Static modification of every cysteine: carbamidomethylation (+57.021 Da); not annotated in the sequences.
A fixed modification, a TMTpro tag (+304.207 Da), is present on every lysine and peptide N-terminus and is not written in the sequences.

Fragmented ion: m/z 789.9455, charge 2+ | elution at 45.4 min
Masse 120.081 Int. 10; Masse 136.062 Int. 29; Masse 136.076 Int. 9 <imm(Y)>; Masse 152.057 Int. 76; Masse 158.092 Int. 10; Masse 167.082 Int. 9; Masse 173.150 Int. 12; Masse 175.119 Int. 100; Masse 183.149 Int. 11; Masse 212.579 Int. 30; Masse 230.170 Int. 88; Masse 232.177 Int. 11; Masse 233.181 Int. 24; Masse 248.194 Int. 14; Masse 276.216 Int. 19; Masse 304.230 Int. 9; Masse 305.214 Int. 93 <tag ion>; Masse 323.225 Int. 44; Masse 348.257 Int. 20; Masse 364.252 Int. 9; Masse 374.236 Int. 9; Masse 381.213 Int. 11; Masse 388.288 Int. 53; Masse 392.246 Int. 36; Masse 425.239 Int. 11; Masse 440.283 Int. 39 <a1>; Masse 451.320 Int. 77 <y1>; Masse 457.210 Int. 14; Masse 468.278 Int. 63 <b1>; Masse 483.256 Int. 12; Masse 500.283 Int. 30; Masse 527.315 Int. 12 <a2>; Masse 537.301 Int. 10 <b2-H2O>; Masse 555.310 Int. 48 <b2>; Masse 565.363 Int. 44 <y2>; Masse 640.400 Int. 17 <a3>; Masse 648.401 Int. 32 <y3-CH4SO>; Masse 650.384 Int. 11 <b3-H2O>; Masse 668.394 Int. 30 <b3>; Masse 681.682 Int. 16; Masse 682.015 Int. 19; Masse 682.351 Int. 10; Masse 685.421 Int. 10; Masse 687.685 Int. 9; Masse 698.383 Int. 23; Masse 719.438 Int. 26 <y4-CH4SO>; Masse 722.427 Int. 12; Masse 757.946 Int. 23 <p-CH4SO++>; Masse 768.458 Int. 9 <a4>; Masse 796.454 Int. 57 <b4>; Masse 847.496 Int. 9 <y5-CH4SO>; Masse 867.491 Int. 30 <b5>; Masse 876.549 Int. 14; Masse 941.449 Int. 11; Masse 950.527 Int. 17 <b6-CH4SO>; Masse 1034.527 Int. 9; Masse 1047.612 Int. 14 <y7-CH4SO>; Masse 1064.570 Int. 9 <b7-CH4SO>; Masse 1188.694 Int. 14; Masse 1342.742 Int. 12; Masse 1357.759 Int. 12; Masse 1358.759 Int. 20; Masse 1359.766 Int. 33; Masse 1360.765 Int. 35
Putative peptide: YSLQAM(ox)NK, probability 0.99
PTMs: oxidation on M6; Elemental formula: C57[13C]14H117N13[15N]4O20S; Monoisotopic mass: 1577.8733 Da; Precursor error: +2.0 ppm; Share of listed intensity explained: 42%; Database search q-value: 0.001; Protein: Myb-binding protein 1A (Mybbp1a, Q7TPV4); Precursor neutral mass: 1577.876 Da

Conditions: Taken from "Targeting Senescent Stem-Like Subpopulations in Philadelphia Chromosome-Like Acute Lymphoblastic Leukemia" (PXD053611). Organism: Mus musculus. Digestion protease: trypsin. MS/MS on Q Exactive HF, fragmentation by HCD.